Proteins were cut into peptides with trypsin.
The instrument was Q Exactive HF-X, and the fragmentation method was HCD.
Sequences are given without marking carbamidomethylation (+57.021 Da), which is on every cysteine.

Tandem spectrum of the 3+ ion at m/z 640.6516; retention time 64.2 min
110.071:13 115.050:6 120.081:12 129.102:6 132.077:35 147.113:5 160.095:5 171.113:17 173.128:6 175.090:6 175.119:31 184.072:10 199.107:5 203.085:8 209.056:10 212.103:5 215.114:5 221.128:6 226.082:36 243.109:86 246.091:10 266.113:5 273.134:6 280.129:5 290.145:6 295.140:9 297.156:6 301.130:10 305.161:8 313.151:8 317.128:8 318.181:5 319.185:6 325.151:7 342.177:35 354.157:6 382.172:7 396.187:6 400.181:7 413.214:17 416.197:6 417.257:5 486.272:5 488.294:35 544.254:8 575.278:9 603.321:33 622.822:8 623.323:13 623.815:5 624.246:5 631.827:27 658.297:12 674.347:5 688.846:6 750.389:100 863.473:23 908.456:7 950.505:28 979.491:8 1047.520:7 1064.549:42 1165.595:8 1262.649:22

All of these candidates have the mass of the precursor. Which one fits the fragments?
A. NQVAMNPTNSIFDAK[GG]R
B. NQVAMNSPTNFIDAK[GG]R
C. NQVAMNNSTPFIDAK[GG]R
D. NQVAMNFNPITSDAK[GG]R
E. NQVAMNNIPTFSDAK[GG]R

Option A, NQVAMNPTNSIFDAK[GG]R.

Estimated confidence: near certain, 99%
Fragment matches:
175.119 y1
417.257 y2
488.294 y3
603.321 y4
750.389 y5
863.473 y6
950.505 y7
1064.549 y8
1165.595 y9
1262.649 y10
631.827 y10^2
688.846 y11^2
243.109 b2
342.177 b3
413.214 b4
544.254 b5
658.297 b6
1047.520 y8-17
622.822 y10-18^2
226.082 b2-17
325.151 b3-17
396.187 b4-17
215.114 a2
171.113 int. VA
175.090 int. AM-28
199.107 int. PT
203.085 int. AM
212.103 int. NP
246.091 int. MN
295.140 int. NPT-18
313.151 int. NPT
317.128 int. AMN
400.181 int. PTNS
416.197 int. VAMN
120.081 imm(F)